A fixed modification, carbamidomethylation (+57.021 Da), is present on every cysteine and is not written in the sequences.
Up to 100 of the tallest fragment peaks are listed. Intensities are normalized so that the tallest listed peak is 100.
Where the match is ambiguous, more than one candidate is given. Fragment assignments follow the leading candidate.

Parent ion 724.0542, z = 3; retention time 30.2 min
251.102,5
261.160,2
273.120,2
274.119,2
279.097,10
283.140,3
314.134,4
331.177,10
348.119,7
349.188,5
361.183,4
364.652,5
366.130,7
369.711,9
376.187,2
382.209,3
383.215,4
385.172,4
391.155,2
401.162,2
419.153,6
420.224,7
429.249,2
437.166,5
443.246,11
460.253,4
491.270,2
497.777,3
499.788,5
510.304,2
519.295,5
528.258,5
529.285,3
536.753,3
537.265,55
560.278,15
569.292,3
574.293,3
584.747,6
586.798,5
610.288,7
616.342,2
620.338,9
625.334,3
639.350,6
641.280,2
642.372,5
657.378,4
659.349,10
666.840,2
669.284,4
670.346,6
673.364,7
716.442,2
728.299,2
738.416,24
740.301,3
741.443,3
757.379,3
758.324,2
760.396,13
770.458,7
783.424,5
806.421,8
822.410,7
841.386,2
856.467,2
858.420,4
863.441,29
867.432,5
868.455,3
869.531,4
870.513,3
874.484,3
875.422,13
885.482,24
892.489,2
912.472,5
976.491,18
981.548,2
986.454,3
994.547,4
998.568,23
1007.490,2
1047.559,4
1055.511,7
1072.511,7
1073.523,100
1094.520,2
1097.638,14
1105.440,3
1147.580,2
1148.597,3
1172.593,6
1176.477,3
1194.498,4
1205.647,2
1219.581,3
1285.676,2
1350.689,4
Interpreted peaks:
y3 +GER: 361.183
y4 +V: 460.253
y6 +GV: 616.342
y7 +G: 673.364
y8 +S: 760.396
y9 +D: 875.422
y11 +PT: 1073.523
y11²⁺: 537.265
y12 +V: 1172.593
y12²⁺: 586.798
y13 +L: 1285.676
b6: 639.350
b7 +V: 738.416
b7²⁺: 369.711
b8 +F: 885.482
b8²⁺: 443.246
b9 +L: 998.568
b9²⁺: 499.788
b10 +V: 1097.638
b16²⁺: 806.421
y11-H2O: 1055.511
y11-H2O²⁺: 528.258
b8-NH3: 868.455
b9-NH3: 981.548
b9-NH3²⁺: 491.270
internal FL: 261.160
internal PAN: 283.140
internal PTD: 314.134
internal PANV: 382.209
Suggested sequence: DLKPANVFLVPTDSGGVVGER
Match confidence: 99%
Chemical formula: C96H156N26O31; Intensity explained: 52%; Bonds covered: 12 of 20; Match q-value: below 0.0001; From protein: Serine/threonine protein kinase (MXAN_6183, Q1CZ59); Protein's organism: Myxococcus xanthus; Order not shown by the fragments: D1-N6, P11-T12, G19-R21
Probable second peptide in the scan: DLFCELTWHAR/2 at m/z 724.34, with b3 376.187, y3 383.215, y4 569.292, y5 670.346, y6 783.424, y7 912.472

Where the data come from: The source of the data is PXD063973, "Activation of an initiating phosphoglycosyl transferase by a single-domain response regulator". Sampled organism(s): Myxococcus xanthus DK 1622. The sample: strain: DK1622 background; material: cells. The enzyme used for digestion was trypsin. Recorded with HCD fragmentation (instrument: Orbitrap Exploris 480).